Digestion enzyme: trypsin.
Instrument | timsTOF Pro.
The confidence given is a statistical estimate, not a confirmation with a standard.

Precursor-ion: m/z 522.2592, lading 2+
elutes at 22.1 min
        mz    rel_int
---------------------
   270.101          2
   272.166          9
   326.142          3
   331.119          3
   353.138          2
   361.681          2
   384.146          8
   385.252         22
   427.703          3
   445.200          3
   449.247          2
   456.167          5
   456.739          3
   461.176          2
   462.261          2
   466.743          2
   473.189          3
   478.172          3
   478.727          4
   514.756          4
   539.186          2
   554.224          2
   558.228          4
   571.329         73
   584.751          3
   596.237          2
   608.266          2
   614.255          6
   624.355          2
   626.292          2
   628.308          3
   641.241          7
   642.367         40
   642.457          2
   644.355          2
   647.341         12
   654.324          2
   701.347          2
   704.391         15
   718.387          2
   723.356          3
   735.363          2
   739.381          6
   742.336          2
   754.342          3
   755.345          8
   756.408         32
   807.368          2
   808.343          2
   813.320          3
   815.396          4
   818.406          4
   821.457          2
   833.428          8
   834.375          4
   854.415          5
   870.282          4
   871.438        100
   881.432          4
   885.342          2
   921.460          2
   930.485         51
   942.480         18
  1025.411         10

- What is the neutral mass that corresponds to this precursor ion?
  First m/z − 1.00728, then × 2: 1042.504 Da.

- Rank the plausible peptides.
  TADNAWLPR
Posterior probability: 0.99
Competing matches: none close

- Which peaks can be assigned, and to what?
  871.438 → y7
571.329 → y4
642.367 → y5
756.408 → y6
385.252 → y3
942.480 → y8
272.166 → y2
384.146 → b4-H2O
739.381 → y6-NH3
456.167 → b5-NH3
854.415 → y7-NH3
754.342 → b7-H2O
427.703 → y7-NH3++

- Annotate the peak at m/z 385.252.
  The ion observed at m/z 385.252 is y3. It represents the last 3 residues (LPR), charge 1+.

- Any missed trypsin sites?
  No missed cleavages.

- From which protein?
  Elongation factor 3 (PDIGIT_LOCUS7130, A0A9W4UFS0), residues 852 to 860.

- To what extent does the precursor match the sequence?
  From the calculated m/z, 522.2671, an error of -15.1 ppm follows.